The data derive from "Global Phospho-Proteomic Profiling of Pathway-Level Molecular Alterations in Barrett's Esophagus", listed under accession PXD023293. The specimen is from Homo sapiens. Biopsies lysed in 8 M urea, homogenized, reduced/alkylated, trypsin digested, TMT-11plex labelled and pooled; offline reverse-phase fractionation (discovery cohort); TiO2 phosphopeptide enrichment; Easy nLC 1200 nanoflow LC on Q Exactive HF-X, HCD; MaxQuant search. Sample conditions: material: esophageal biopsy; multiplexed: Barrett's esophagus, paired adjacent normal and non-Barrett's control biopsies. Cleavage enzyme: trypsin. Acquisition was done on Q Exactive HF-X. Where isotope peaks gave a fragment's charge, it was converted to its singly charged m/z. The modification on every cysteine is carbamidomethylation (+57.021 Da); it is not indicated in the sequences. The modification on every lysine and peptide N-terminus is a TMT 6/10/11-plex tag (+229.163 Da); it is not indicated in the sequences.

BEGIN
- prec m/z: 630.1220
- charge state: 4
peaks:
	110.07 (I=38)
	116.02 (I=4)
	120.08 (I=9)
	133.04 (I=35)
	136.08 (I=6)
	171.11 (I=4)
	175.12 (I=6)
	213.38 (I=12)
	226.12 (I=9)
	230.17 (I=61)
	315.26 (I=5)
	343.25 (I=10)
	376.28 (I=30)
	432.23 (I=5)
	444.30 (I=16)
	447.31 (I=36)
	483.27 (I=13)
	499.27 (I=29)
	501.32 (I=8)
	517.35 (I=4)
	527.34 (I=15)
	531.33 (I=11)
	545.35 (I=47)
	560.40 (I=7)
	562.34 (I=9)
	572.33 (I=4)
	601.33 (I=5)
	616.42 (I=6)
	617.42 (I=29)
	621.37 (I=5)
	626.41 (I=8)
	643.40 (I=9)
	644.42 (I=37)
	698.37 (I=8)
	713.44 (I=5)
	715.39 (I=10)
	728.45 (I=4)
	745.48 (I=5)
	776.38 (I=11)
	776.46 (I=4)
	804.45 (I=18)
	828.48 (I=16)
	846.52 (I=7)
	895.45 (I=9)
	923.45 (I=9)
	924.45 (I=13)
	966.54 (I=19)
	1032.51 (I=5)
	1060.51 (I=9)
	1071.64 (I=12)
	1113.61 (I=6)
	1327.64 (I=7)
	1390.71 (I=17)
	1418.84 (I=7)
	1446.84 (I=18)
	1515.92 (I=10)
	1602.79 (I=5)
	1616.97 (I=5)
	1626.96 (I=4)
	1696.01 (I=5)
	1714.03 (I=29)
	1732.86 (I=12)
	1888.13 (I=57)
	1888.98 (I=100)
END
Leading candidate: LTTVCPTSKPQTQGLAK
Confidence in the match: 0.99
Modified residues: only the fixed ones; Chemical formula: C102[13C]12H196N25[15N]3O32S; Theoretical neutral mass: 2516.4605 Da; Error: -0.6 ppm; Explained intensity: 49%; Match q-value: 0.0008
Identified fragments: 133.04 -> imm(C(cam)), 230.17 -> intact tag, 315.26 -> a1, 343.25 -> b1, 376.28 -> y1, 444.30 -> b2, 447.31 -> y2, 517.35 -> a3, 527.34 -> b3-H2O, 545.35 -> b3, 560.40 -> y3, 616.42 -> a4, 617.42 -> y4, 626.41 -> b4-H2O, 643.40 -> internal PTSK, 644.42 -> b4, 728.45 -> y5-NH3, 745.48 -> y5, 776.46 -> a5, 804.45 -> b5, 846.52 -> y6, 1071.64 -> y8, 1418.84 -> a9, 1446.84 -> b9, 1515.92 -> y10, 1616.97 -> y11, 1696.01 -> y12-H2O, 1714.03 -> y12